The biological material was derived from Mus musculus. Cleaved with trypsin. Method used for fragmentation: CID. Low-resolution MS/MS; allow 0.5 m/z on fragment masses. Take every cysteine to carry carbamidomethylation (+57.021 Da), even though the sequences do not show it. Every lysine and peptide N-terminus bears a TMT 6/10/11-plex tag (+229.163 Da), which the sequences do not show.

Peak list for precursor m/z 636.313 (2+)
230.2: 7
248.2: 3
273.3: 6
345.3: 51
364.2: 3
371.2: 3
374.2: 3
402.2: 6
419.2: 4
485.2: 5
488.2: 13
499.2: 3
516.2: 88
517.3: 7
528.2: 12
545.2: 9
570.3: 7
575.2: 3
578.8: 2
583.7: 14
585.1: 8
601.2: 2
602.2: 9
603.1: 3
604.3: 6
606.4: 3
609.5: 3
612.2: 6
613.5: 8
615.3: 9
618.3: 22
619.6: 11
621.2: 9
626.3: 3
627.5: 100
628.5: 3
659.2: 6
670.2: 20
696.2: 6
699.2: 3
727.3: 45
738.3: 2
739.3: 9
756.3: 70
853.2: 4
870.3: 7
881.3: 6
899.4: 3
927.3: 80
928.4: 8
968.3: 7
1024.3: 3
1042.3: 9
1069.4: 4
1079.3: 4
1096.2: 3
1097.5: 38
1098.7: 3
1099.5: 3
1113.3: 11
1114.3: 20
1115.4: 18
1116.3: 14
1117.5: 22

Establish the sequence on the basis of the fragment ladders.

The 2+ precursor at m/z 636.313 corresponds to a neutral mass of 1270.611 Da.

The y-ion series, read from the C-terminus, with a start of 19.018 (water plus a proton):
y 545.2: +526.2 = a stretch that the mass alone does not identify
y 602.2: +57.0 = G
y 659.2: +57.0 = G
y 756.3: +97.1 = P
y 870.3: +114.0 = N
y 927.3: +57.0 = G
Subtract the last y ion from the whole peptide (MH+): 344.3 = D with the terminal +229.16

b series, reading in from the N-terminus, initial value a proton (1.007):
b1 345.3: +344.3 = D with the terminal +229.16
b2 402.2: +56.9 = G
b3 516.2: +114.0 = N
b4 613.5: +97.3 = P
b5 670.2: +56.7 = G
b6 727.3: +57.1 = G
b8 881.3: +154.0 = tentatively G + P, order unknown
b9 968.3: +87.0 = S
b10 1097.5: +129.2 = E
MH+ less water exceeds the last b ion by 156.1, corresponding to R

That gives DGNPGG[154.0]SER; these steps do not settle the rest.

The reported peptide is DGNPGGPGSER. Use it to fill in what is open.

Gap 154.0 -> PG (154.074)
The whole peptide comes to 1270.610 Da, against 1270.611 measured.

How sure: 0.99
Peak annotations: 273.3 = y(5)++, 345.3 = b(1)+, 402.2 = b(2)+, 488.2 = a(3)+, 499.2 = b(3)-NH3+, 516.2 = b(3)+, 517.3 = b(3)+ isotope, 528.2 = y(5)-NH3+, 545.2 = y(5)+, 585.1 = y(6)-NH3+ or a(4)+, 602.2 = y(6)+, 603.1 = y(6)+ isotope, 613.5 = b(4)+, 627.5 = p-H2O++, 659.2 = y(7)+, 670.2 = b(5)+, 727.3 = b(6)+, 738.3 = y(8)-H2O+, 739.3 = y(8)-NH3+, 756.3 = y(8)+, 870.3 = y(9)+, 881.3 = b(8)+, 927.3 = y(10)+, 928.4 = y(10)+ isotope, 968.3 = b(9)+, 1079.3 = b(10)-H2O+, 1097.5 = b(10)+